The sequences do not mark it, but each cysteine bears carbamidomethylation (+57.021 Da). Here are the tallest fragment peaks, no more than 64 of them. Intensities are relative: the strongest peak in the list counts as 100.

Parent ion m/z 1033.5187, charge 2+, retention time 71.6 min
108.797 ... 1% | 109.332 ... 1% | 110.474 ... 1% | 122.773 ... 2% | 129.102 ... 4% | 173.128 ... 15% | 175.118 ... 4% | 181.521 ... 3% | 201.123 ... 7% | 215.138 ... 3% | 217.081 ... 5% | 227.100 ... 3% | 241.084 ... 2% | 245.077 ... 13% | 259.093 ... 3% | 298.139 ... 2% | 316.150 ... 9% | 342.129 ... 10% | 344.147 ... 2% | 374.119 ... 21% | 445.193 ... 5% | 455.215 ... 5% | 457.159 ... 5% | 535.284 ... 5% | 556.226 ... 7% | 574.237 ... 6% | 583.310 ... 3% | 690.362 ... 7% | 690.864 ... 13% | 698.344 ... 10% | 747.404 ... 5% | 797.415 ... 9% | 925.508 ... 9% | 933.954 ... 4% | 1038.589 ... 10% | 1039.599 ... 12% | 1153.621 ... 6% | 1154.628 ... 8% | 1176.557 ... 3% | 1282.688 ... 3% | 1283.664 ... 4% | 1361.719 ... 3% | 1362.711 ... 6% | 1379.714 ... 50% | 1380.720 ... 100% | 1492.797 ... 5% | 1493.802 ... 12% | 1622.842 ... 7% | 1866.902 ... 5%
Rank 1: TVDEELPEDLKVYTASTR, 0.99
PTMs: none
Formula: C89H144N22O34
Bond coverage: 12 of 17
Order not shown by the fragments: T1-V2, P7-E8, T14-T17
Peak assignments: y1 at 175.118; y5 at 535.284; y6 at 698.344; y7 at 797.415; y8 at 925.508; y9 at 1038.589; y10 at 1153.621; y12 at 1379.714; y12^2+ at 690.362; y13 at 1492.797; b2 at 201.123; b3 at 316.150; b4 at 445.193; b5 at 574.237; y12-H2O at 1361.719; b3-H2O at 298.139; b5-H2O at 556.226; a2 at 173.128; internal DE-CO at 217.081; internal PE at 227.100; internal EE-H2O at 241.084; internal DE at 245.077; internal EE at 259.093; internal PED at 342.129; internal VDE at 344.147; internal DEE at 374.119; internal LPED at 455.215; internal PEDLK at 583.310; y9 13C at 1039.599; y10 13C at 1154.628

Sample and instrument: Species: Toxoplasma gondii ME49. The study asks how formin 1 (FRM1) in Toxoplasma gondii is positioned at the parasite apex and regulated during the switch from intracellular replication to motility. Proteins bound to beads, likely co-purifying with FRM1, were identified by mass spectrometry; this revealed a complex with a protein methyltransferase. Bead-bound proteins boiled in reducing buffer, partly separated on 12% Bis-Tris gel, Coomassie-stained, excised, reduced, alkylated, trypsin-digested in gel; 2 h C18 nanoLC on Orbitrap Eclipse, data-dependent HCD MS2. The sample: strain: ME49; extract: in-gel tryptic digest. Digested with trypsin. The mass spectrometer was Orbitrap Eclipse.